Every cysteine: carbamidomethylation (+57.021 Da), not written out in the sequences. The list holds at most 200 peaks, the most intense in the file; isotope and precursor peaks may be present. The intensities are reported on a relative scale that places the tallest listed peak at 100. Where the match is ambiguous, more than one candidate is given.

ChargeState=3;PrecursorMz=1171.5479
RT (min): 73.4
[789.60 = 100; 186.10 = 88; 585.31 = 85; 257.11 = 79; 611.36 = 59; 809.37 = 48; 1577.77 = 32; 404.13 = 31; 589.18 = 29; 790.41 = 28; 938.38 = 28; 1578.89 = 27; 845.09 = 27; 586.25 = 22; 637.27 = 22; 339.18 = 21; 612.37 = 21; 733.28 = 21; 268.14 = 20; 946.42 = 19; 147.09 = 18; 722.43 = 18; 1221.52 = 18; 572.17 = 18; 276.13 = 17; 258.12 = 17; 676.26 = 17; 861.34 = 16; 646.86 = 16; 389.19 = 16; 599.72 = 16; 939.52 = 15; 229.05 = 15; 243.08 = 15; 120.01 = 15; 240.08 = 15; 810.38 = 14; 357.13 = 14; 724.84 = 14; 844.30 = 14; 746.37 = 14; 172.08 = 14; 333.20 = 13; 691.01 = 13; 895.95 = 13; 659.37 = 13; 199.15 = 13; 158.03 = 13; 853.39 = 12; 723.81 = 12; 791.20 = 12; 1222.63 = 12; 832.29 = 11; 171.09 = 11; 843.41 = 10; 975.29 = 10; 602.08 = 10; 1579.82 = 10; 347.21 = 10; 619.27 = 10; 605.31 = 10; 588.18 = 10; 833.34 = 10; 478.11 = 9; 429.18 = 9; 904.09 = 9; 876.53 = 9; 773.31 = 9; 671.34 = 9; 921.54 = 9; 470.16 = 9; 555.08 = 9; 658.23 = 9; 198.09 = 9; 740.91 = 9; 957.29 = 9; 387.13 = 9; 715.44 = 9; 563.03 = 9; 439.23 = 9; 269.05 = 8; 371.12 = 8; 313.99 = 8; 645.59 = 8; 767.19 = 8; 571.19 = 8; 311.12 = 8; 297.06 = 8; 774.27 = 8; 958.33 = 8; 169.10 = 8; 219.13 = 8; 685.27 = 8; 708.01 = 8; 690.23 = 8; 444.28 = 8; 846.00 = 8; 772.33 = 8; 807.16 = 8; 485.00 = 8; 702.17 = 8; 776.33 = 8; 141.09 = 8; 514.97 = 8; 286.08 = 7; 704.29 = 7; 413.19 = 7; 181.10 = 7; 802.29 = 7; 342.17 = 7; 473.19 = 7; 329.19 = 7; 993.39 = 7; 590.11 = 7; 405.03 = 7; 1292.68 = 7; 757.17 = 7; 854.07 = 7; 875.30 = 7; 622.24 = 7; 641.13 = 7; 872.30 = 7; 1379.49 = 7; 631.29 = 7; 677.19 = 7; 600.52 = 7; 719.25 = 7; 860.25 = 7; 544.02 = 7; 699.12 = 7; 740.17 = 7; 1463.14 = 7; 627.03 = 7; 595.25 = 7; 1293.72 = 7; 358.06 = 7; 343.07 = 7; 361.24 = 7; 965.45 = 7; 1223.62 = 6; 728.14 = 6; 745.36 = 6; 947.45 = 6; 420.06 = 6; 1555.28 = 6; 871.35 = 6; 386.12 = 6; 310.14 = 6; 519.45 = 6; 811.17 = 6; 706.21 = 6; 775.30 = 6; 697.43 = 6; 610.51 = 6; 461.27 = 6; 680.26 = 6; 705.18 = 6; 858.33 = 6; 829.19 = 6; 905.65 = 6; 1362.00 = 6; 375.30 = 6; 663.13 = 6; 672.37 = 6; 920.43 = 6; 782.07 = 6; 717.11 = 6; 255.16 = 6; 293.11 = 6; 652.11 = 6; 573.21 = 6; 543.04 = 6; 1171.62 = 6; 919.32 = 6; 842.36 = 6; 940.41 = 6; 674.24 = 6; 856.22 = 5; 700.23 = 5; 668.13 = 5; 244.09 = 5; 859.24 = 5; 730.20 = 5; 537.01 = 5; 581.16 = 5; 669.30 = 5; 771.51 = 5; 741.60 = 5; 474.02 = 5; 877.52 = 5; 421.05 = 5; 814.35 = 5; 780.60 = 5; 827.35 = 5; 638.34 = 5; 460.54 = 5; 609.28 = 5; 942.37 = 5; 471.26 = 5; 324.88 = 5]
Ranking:
- NAAFGQSGGANSDSNSVGNAQPTSAPSVESHPVLEK via the M+1 peak - 85%
PTMs: none | Elemental formula: C145H227N45O57 | Theoretical neutral mass: 3510.6247 Da | Matched intensity: 45% | Protein: YTH domain-containing family protein 1 (Ythdf1, P59326) | Precursor neutral mass: 3511.622 Da (M+1 peak) | Order not shown by the fragments: N1-A2, G9-A10, N11-A20, P22-S24, P26-V28, P32-V33
Explained peaks: 120.01 (Imm-F) | 147.09 (y1) | 158.03 (a2) | 186.10 (b2) | 229.05 (a3) | 240.08 (b3-17) | 257.11 (b3) | 276.13 (y2) | 386.12 (b4-18) | 387.13 (b4-17) | 389.19 (y3) | 404.13 (b4) | 405.03 (b4 M+1) | 461.27 (b5) | 571.19 (b6-18) | 572.17 (b6-17) | 573.21 (b6-17 M+1) | 585.31 (y5) | 586.25 (y5 M+1) | 589.18 (b6) | 590.11 (b6 M+1) | 611.36 (y11^2) | 646.86 (y12^2) | 658.23 (b7-18) | 676.26 (b7) | 677.19 (b7 M+1) | 722.43 (y6) | 733.28 (b8) | 772.33 (b9-18) | 789.60 (y15^2) | 809.37 (y7) | 810.38 (y7 M+1) | 844.30 (b10-17) | 853.39 (y16^2) | 861.34 (b10) | 904.09 (b20^2) | 920.43 (y8-18) | 938.38 (y8) | 939.52 (y8 M+1) | 946.42 (y18^2 or y29^3) | 975.29 (b11 or y30^3) | 1221.52 (y11) | 1222.63 (y11 M+1) | 1292.68 (y12) | 1293.72 (y12 M+1) | 1577.77 (y15) | 1578.89 (y15 M+1)

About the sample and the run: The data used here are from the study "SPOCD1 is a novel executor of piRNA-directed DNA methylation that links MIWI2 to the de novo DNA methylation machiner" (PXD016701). Species: Mus musculus. Sample conditions: material: foetal testis; time: embryonic day 16.5; genotype: Spocd1 HA-tagged (Spocd1HA/+); treatment: benzonase; extract: anti-HA immunoprecipitation. The sample was digested using trypsin. MS/MS on Orbitrap Fusion Lumos, fragmentation by HCD. Fragment masses are of low resolution, good to about 0.5 m/z.